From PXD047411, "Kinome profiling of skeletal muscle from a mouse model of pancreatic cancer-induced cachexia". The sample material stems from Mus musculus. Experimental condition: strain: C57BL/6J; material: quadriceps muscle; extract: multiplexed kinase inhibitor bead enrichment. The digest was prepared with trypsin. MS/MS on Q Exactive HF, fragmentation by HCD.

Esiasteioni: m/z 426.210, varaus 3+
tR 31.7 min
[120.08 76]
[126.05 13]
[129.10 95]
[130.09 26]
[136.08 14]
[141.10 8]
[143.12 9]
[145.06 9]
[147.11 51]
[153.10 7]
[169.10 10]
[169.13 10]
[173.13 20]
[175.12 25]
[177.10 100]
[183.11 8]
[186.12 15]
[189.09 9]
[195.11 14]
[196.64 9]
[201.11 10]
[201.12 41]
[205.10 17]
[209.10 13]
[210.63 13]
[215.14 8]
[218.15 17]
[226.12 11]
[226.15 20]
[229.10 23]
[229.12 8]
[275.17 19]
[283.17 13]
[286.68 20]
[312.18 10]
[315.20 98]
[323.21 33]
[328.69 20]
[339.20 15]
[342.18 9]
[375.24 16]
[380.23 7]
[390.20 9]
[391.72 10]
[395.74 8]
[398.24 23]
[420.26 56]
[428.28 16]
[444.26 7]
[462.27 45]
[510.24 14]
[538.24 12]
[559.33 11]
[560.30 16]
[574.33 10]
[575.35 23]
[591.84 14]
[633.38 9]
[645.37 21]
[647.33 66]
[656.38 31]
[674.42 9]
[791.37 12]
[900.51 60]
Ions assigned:
y1 +R	175.12
y6	791.37
y8++ +DL	510.24
Likeliest peptide: KEDLDIVC(+57.02)ER [tentative]
Apparently also in the isolation window: KPPPPTPMIPAK (3+, m/z 425.25): y1 147.11, y2 218.15, b2 226.15, y3 315.20, b3 323.21, b4 420.26, y4 428.28, y5 559.33, y6 656.38